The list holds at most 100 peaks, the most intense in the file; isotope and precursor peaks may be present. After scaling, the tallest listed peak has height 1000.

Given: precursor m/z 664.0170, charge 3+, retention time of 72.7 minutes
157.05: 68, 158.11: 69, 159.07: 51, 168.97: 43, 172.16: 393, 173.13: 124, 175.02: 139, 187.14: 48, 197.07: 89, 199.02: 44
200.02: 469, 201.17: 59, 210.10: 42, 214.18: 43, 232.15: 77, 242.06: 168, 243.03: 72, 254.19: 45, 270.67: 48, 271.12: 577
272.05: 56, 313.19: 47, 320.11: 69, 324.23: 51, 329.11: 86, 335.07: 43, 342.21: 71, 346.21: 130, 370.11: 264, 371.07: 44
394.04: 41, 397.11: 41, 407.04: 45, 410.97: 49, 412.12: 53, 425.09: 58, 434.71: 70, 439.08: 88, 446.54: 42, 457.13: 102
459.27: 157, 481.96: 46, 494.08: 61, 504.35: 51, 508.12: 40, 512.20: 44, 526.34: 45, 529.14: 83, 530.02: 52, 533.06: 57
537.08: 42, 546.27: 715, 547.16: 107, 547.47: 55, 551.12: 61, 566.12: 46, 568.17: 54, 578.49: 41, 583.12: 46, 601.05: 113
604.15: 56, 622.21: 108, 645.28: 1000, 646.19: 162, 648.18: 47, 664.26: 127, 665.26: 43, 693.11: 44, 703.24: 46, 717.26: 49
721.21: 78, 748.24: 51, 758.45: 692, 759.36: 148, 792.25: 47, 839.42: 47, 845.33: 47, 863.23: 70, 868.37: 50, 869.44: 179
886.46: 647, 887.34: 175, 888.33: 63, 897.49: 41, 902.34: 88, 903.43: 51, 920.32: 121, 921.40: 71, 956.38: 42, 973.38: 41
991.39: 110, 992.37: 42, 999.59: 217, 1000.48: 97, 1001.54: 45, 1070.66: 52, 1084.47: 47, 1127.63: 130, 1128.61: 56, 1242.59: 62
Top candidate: [Carbamidomethyl]-AAAVSSGFDGAIQLVSLNGR
Estimated probability: 60%
Could also be: anything else 40%
Neutral mass: 1989.029 Da
Peak assignments:
* 175.02 = y1
* 232.15 = y2
* 346.21 = y3
* 459.27 = y4
* 546.27 = y5
* 645.28 = y6
* 758.45 = y7
* 886.46 = y8
* 999.59 = y9
* 1070.66 = y10
* 1127.63 = y11
* 1242.59 = y12
* 622.21 = y12^2+
* 200.02 = b2
* 271.12 = b3
* 370.11 = b4
* 457.13 = b5
* 748.24 = b8
* 920.32 = b10
* 991.39 = b11
* 157.05 = y1-H2O
* 329.11 = y3-NH3
* 529.14 = y5-NH3
* 869.44 = y8-NH3
* 845.33 = b9-H2O
* 902.34 = b10-H2O
* 973.38 = b11-H2O
* 172.16 = a2
* 371.07 = b4 iso1
* 547.16 = y5 iso1
* 646.19 = y6 iso1
* 759.36 = y7 iso1
* 887.34 = y8 iso1
* 903.43 = b10-H2O iso1
* 921.40 = b10 iso1
* 992.37 = b11 iso1
* 1000.48 = y9 iso1
* 1128.61 = y11 iso1

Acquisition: The sample was digested using trypsin. MS/MS fragmentation: HCD. MS2 resolution: low (0.5 m/z tolerance).